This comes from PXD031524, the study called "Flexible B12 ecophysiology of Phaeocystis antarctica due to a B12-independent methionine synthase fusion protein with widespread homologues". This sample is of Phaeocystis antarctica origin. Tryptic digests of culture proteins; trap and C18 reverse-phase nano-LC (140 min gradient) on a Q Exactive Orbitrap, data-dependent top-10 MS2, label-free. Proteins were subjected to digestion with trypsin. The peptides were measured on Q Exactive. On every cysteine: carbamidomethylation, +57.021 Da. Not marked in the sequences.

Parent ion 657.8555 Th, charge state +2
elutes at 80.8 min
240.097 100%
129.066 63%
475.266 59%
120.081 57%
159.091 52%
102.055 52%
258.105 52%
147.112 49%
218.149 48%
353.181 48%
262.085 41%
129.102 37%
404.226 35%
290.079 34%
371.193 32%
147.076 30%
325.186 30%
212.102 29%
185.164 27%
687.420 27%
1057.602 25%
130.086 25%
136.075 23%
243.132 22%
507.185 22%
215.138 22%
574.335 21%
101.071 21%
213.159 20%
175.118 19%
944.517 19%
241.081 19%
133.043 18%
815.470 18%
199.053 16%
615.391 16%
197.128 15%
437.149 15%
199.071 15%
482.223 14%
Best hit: QELVAEREAAAK
Match confidence: 0.90
Runners-up: none found
Chemical formula: C55H95N17O20
Theoretical neutral mass: 1313.6939 Da
Backbone bonds with an ion: 4 of 11
Protein: Uncharacterized protein (PANT1444_LOCUS18750, A0A7S0NDC5)
Protein positions: 35-46
Species: Phaeocystis antarctica
Observed mass: 1313.696 Da
Interpreted peaks:
| m/z | ion |
|---|---|
| 147.112 | y1 +K |
| 218.149 | y2 +A |
| 944.517 | y9 |
| 1057.602 | y10 +L |
| 258.105 | b2 +QE |
| 371.193 | b3 +L |
| 129.102 | y1-H2O |
| 130.086 | y1-NH3 |
| 240.097 | b2-H2O |
| 241.081 | b2-NH3 |
| 353.181 | b3-H2O |
| 101.071 | a1 |
| 102.055 | imm. E |